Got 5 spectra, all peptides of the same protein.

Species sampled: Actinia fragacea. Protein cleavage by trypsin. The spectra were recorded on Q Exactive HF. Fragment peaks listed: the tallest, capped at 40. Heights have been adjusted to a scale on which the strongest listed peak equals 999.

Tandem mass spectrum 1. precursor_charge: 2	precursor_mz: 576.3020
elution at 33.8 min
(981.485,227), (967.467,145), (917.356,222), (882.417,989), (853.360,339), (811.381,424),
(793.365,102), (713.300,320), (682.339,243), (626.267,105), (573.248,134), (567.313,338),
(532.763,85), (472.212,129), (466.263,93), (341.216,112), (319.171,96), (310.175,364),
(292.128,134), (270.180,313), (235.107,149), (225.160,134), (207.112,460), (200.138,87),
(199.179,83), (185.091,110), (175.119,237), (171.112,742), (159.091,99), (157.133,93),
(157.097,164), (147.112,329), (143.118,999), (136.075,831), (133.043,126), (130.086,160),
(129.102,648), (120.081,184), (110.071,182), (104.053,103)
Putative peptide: GLVAEDTGVYK
Chance of being right: 99%
Fragment matches:
147.112 y1
310.175 y2
466.263 y4
567.313 y5
682.339 y6
811.381 y7
882.417 y8
981.485 y9
171.112 b2
270.180 b3
341.216 b4
129.102 y1-H2O
130.086 y1-NH3
793.365 y7-H2O
143.118 a2
157.097 GV internal
136.075 Y immonium

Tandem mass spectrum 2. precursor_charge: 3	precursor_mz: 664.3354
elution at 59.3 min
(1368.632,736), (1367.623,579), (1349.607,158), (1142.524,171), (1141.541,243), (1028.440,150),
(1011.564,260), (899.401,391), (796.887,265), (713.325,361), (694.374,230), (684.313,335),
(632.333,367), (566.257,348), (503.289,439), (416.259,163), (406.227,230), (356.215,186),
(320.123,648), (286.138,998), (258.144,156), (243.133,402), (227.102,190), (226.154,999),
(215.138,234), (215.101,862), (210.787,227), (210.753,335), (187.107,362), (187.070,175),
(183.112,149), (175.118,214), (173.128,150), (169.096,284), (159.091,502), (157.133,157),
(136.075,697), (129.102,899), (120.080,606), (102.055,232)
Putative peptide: VDALPKPEIEWFC[Carbamidomethyl]GTTK
Chance of being right: 99%
Fragment matches:
406.227 y4
566.257 y5
713.325 y6
899.401 y7
1028.440 y8
1367.623 y11
684.313 y11++
796.887 y13++
215.101 b2
286.138 b3
129.102 y1-H2O
1349.607 y11-H2O
187.107 a2
258.144 a3
187.070 DA internal
215.138 EI-CO internal
226.154 PK internal
227.102 PE internal
243.133 EI internal
694.374 PKPEIE internal
102.055 E immonium
120.080 F immonium
159.091 W immonium
1368.632 y11 13C

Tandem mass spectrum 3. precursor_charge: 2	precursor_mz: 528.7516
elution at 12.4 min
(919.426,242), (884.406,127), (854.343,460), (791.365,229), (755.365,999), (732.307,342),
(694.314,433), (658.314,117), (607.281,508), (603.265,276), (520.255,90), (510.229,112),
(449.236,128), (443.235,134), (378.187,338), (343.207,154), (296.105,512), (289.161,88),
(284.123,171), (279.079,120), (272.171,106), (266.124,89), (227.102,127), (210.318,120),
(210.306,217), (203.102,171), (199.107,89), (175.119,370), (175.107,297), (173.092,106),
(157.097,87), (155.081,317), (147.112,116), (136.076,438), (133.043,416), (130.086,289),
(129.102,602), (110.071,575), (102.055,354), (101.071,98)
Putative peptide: ATEPEGEAPR
Chance of being right: 99%
Fragment matches:
175.119 y1
272.171 y2
343.207 y3
658.314 y6
755.365 y7
378.187 y7++
884.406 y8
173.092 b2
155.081 b2-H2O
284.123 b3-H2O
102.055 E immonium

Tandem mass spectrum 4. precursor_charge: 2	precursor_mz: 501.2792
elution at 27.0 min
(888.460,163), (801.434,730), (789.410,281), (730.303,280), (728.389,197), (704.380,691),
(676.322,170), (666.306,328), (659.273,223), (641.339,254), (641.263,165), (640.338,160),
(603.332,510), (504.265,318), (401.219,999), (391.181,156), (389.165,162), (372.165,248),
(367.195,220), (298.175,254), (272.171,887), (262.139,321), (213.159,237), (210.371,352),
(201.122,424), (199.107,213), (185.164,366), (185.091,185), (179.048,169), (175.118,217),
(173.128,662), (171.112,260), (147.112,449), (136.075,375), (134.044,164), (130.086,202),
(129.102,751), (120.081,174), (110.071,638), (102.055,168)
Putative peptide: ISPTVIEDK
Chance of being right: 99%
Fragment matches:
147.112 y1
262.139 y2
391.181 y3
504.265 y4
603.332 y5
704.380 y6
801.434 y7
401.219 y7++
888.460 y8
201.122 b2
298.175 b3
129.102 y1-H2O
130.086 y1-NH3
173.128 a2
171.112 PT-CO internal
185.091 SP internal
185.164 VI-CO internal
199.107 PT internal
213.159 VI internal
102.055 E immonium

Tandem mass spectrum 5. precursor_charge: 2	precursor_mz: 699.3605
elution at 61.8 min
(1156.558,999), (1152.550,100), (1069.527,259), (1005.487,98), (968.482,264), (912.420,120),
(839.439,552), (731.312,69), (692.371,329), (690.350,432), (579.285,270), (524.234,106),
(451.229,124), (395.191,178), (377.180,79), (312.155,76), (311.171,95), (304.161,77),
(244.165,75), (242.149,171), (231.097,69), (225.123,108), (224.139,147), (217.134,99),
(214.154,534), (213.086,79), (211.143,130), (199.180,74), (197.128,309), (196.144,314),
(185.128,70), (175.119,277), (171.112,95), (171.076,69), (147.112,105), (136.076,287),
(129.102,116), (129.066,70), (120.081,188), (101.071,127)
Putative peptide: QLSTEFLQFER
Chance of being right: 90%
Fragment matches:
175.119 y1
304.161 y2
451.229 y3
579.285 y4
692.371 y5
839.439 y6
968.482 y7
1069.527 y8
1156.558 y9
242.149 b2
224.139 b2-H2O
225.123 b2-NH3
311.171 b3-H2O
312.155 b3-NH3
101.071 a1
214.154 a2
690.350 prec-H2O++
213.086 TE-H2O internal
231.097 TE internal
120.081 F immonium

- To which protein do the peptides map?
  Titin-like isoform X3 (LOC116288075, A0A6P8HDK5, Actinia tenebrosa).